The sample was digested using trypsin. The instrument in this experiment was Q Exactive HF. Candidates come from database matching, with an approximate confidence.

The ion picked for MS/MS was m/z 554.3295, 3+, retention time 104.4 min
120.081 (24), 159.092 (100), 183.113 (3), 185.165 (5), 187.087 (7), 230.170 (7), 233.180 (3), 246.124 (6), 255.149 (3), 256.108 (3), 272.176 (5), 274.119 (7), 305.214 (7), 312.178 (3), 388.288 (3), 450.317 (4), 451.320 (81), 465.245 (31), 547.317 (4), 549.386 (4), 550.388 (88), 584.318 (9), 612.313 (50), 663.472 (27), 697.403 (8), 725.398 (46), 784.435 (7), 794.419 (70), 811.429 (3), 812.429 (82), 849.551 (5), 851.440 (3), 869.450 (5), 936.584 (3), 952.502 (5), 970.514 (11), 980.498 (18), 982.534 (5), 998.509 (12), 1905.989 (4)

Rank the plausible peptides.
{"[TMTpro]-C[Carbamidomethyl]FLSWLVK[TMTpro]": "very high"}

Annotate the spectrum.
120.081	imm. F
159.092	imm. W
246.124	internal-SW-CO
256.108	internal-SW-H2O
274.119	internal-SW
305.214	intact tag
451.320	y1+
465.245	b1+
550.388	y2+
584.318	a2+
612.313	b2+
663.472	y3+
697.403	a3+
725.398	b3+
784.435	a4+
794.419	b4-H2O+
812.429	b4+
849.551	y4+
936.584	y5+
970.514	a5+
980.498	b5-H2O+
998.509	b5+

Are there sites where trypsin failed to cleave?
The peptide contains none.